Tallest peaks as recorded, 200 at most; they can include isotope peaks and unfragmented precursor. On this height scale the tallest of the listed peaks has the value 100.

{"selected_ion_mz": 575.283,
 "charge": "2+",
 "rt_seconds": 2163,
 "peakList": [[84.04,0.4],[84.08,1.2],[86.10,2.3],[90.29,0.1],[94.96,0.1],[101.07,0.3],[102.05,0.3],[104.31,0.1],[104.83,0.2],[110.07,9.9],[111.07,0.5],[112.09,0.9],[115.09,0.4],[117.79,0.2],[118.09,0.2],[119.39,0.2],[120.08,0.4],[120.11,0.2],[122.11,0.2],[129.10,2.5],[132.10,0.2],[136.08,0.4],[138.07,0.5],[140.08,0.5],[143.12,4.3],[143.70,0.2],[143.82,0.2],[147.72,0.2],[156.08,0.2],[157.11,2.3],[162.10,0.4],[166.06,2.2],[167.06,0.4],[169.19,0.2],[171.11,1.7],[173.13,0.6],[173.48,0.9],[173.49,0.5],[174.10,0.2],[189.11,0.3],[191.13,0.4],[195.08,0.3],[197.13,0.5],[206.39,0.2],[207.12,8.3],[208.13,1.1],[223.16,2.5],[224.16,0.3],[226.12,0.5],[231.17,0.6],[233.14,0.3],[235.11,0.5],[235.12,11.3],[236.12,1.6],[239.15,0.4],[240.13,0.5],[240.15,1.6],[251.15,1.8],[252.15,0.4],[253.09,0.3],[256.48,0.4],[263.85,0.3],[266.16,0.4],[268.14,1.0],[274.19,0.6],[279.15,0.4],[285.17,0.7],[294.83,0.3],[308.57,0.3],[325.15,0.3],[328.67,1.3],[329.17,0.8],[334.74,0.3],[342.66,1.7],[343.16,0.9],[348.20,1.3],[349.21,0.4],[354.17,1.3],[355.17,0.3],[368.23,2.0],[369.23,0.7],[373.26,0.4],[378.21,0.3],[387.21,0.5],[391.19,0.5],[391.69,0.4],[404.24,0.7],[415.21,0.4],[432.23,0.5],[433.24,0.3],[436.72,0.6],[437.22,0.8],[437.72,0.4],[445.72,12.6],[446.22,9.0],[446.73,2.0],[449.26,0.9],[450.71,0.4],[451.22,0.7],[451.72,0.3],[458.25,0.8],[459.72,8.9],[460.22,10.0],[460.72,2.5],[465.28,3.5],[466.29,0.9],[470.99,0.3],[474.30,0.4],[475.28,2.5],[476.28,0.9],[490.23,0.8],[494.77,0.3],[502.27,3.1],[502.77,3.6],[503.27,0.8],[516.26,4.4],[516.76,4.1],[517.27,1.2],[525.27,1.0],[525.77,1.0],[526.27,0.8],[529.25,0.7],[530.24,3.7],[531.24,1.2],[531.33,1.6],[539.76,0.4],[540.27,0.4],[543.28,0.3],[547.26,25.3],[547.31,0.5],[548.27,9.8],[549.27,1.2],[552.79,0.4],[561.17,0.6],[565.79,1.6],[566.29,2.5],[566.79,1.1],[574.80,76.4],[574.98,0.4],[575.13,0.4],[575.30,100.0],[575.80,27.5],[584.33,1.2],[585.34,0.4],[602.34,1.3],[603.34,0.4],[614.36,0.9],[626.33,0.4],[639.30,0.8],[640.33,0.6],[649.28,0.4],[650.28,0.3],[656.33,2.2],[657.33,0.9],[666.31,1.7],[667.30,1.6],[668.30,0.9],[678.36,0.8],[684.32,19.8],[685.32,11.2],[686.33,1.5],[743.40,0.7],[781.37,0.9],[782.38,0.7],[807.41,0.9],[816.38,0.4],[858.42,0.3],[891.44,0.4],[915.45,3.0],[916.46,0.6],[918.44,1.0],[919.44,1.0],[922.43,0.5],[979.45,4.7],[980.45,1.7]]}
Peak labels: Imm-E-H2O 84.04, Imm-E 102.05, Imm-R-NH3 112.09, y1 118.09, a2 143.12, b2 171.11, y2 274.19, b4-H2O 325.15, y3 373.26, y4 474.30, y9 2+ 490.23, y5 531.33, y10 2+ 539.76, y10 2+ isotope 540.27, precursor-CH4SO 2+ 543.28, y6-CH4SO 614.36, y6 678.36, y7-CH4SO 743.40, y7 807.41, y9-CH4SO 915.45, y9-CH4SO isotope 916.46, y8 922.43, y9 979.45, y9 isotope 980.45
Best match: AVGDEM[Oxidation]GTVRV [90%]
Modifications: oxidation on M6
Monoisotopic mass: 1148.5496 Da
Intensity explained: 5%
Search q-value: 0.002
Protein match: Serine/threonine-protein kinase 4 (STK4, Q13043)
Protein positions: 333-343
Organism: Homo sapiens
Looks chimeric with: RQFDHPHIV (2+, m/z 574.80): y2 231.17, b2 285.17, y3 368.23, b3 432.23, y4 465.28, b4 547.26, y5 602.34, b5 684.32, b6 781.37, b7 918.44

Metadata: Species of origin: Homo sapiens. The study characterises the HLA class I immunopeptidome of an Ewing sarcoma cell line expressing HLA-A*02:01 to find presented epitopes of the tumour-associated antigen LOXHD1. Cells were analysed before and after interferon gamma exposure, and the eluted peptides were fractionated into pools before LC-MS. Conditions of this sample: run type: fraction series; strain: SK-N-MC expressing HLA-A*02:01; material: cells; health: Ewing sarcoma; treatment: interferon gamma; dose: 100 IU/mL; time: 24 h; extract: HLA class I peptides (bb7.2 immunoprecipitation); fraction: 6. Protease: none. MS instrument: Orbitrap Fusion | fragmentation: HCD.